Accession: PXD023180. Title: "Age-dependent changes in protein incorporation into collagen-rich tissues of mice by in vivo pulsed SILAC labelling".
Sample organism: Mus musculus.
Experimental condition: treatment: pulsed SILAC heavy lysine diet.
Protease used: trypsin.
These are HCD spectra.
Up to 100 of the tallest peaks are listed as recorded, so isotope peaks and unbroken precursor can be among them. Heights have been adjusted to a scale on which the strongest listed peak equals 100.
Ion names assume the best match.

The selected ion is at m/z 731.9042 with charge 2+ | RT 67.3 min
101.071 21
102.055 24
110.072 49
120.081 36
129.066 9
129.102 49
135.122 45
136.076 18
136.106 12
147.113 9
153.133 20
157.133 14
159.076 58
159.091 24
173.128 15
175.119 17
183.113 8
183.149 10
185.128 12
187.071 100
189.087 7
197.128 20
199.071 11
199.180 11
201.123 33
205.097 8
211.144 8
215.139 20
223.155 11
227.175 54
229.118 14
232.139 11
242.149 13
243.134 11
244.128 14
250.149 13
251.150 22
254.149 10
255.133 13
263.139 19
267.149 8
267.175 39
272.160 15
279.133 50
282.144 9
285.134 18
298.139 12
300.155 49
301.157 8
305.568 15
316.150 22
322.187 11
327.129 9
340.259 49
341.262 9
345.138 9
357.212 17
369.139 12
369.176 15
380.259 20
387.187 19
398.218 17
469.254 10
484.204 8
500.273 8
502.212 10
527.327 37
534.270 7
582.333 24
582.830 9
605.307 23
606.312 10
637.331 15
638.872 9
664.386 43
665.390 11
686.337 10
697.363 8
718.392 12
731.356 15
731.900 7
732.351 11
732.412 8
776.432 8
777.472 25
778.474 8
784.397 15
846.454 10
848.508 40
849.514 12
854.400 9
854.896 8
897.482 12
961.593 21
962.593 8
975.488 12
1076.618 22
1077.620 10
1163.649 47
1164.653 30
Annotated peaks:
153.133 y1
267.175 y2
380.259 y3
527.327 y4
664.386 y5
777.472 y6
848.508 y7
961.593 y8
1076.618 y9
1163.649 y10
582.333 y10^2+
638.872 y11^2+
187.071 b2
300.155 b3
387.187 b4
502.212 b5
686.337 b7
135.122 y1-18
136.106 y1-17
250.149 y2-17
282.144 b3-18
369.176 b4-18
484.204 b5-18
159.076 a2
272.160 a3
731.900 prec^2+
157.133 int. AL-28
173.128 int. LS-28
183.113 int. LS-18
185.128 int. AL
201.123 int. LS
223.155 int. LH-28
229.118 int. DL
251.150 int. LH
285.134 int. HF
298.139 int. LSD-18
316.150 int. LSD
322.187 int. ALH
398.218 int. LHF
469.254 int. ALHF
110.072 immonium H
120.081 immonium F
301.157 b3 isotope
582.830 y10^2+ isotope
665.390 y5 isotope
778.474 y6 isotope
849.514 y7 isotope
962.593 y8 isotope
1077.620 y9 isotope
1164.653 y10 isotope
Sequence: DALSDLALHFLNK[Label:13C(6)]
Confidence: 99%
PTMs: a heavy SILAC label on K13
Monoisotopic mass: 1461.7923 Da
Cleavages seen: 11 of 12
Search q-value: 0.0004
Taxon: Mus musculus
Neutral mass: 1461.794 Da
Order not fixed by the main ion series: D1-A2